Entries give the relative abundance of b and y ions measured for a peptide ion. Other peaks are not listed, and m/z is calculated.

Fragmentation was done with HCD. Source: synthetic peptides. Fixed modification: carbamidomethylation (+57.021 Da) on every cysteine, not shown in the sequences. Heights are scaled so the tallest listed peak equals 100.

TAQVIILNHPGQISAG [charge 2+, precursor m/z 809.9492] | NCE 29
```
147.076 : 4 y2
173.092 : 21 b2
234.108 : 7 y3
301.151 : 100 b3
347.193 : 3 y4
400.219 : 80 b4
513.303 : 37 b5
532.273 : 1 y6
626.387 : 17 b6
629.325 : 50 y7
636.857 : 4 b12^2
693.399 : 2 b13^2
736.915 : 1 b14^2
739.471 : 4 b7
766.384 : 14 y8
853.514 : 2 b8
880.427 : 32 y9
990.573 : 6 b9
993.511 : 43 y10
1106.595 : 72 y11
1144.647 : 4 b11
1219.679 : 63 y12
1272.706 : 6 b12
1318.748 : 25 y13
1385.790 : 5 b13
1446.806 : 2 y14
```

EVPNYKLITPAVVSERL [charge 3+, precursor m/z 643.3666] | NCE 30
```
132.102 : 12 y1
229.118 : 28 b2
288.203 : 7 y2
302.177 : 4 y5^2
351.711 : 4 y6^2
417.246 : 9 y3
435.756 : 75 y8^2
504.278 : 81 y4
578.324 : 3 b10^2
603.346 : 100 y5
663.411 : 5 y12^2
702.414 : 62 y6
744.943 : 4 y13^2
773.452 : 35 y7
801.964 : 4 y14^2
844.456 : 5 b7
850.491 : 50 y15^2
870.504 : 92 y8
898.999 : 4 b16^2
957.540 : 6 b8
971.552 : 25 y9
1058.588 : 6 b9
1084.636 : 15 y10
1197.720 : 12 y11
1325.815 : 3 y12
```

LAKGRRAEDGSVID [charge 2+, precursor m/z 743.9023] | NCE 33
```
247.129 : 3 y2
377.246 : 2 b7^2
441.767 : 6 b8^2
499.281 : 100 b9^2
527.791 : 2 b10^2
571.307 : 7 b11^2
620.841 : 20 b12^2
651.842 : 2 y12^2
677.383 : 39 b13^2
961.458 : 2 y9
```

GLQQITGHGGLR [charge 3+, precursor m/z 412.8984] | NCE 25
```
171.113 : 51 b2
175.119 : 6 y1
270.156 : 21 y5^2
288.203 : 1 y2
298.667 : 31 y6^2
299.171 : 19 b3
345.224 : 6 y3
349.191 : 100 y7^2
402.246 : 39 y4
405.733 : 61 y8^2
427.230 : 4 b4
469.762 : 40 y9^2
475.246 : 1 b10^2
533.791 : 48 y10^2
539.305 : 12 y5
540.314 : 4 b5
596.326 : 31 y6
641.362 : 1 b6
697.374 : 50 y7
698.383 : 16 b7
810.458 : 23 y8
892.464 : 1 b9
938.517 : 1 y9
```

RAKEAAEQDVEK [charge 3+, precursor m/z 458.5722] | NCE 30
```
147.113 : 38 y1
188.116 : 1 y3^2
228.146 : 8 b2
243.145 : 14 b4^2
276.155 : 21 y2
278.664 : 37 b5^2
309.658 : 2 y5^2
314.182 : 21 b6^2
356.240 : 18 b3
374.180 : 1 y6^2
375.224 : 24 y3
378.704 : 14 b7^2
409.698 : 3 y7^2
442.733 : 13 b8^2
445.217 : 2 y8^2
485.283 : 20 b4
490.251 : 23 y4
500.246 : 100 b9^2
549.781 : 15 b10^2
556.320 : 18 b5
573.786 : 1 y10^2
609.304 : 1 y11^2
614.302 : 13 b11^2
618.309 : 31 y5
627.357 : 13 b6
747.352 : 35 y6
756.400 : 9 b7
818.389 : 22 y7
884.458 : 2 b8
889.426 : 8 y8
999.485 : 6 b9
1018.469 : 1 y9
1098.554 : 1 b10
```

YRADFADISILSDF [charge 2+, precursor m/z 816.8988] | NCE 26
```
166.086 : 27 y1
281.113 : 35 y2
320.172 : 3 b2
368.145 : 24 y3
420.188 : 2 b7^2
476.730 : 7 b8^2
481.229 : 26 y4
506.236 : 7 b4
520.246 : 17 b9^2
576.788 : 9 b10^2
594.313 : 6 y5
633.330 : 9 b11^2
653.304 : 5 b5
676.846 : 8 b12^2
681.345 : 5 y6
724.341 : 10 b6
734.359 : 3 b13^2
794.429 : 1 y7
839.368 : 33 b7
952.452 : 41 b8
1039.484 : 48 b9
1152.568 : 100 b10
1265.652 : 56 b11
1352.684 : 14 b12
1467.711 : 7 b13
```

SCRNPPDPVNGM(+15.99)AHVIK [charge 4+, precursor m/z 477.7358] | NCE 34
```
147.113 : 40 y1
248.070 : 5 b2
259.611 : 7 b4^2
260.197 : 12 y2
308.137 : 13 b5^2
356.663 : 4 b6^2
359.265 : 6 y3
361.199 : 13 y10^3
386.213 : 3 y7^2
404.171 : 20 b3
414.177 : 7 b7^2
443.234 : 11 y8^2
462.703 : 2 b8^2
464.243 : 4 y13^3
492.768 : 3 y9^2
496.324 : 5 y4
518.214 : 100 b4
541.295 : 31 y10^2
567.361 : 8 y5
569.259 : 2 b10^2
615.267 : 5 b5
647.335 : 6 y12^2
714.397 : 3 y6
771.418 : 11 y7
827.346 : 23 b7
885.461 : 25 y8
984.530 : 6 y9
```